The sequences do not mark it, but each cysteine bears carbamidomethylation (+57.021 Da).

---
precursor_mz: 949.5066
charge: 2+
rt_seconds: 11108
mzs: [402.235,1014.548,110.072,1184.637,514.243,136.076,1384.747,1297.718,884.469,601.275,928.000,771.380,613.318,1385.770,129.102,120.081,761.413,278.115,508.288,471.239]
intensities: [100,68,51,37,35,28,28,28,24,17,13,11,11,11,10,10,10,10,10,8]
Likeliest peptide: [Carbamyl]-FSVHSLGLPSLLSDPSAK (unlikely)
Labelled peaks:
110.072 Imm-H
120.081 Imm-F
129.102 y1-H2O
278.115 b2
402.235 y4
514.243 b4
601.275 b5
613.318 internal-PSLLSD
761.413 y15^2
771.380 b7
884.469 b8
1014.548 y10
1184.637 y12
1297.718 y13
1384.747 y14

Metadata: Digest: trypsin. Which instrument? Q Exactive.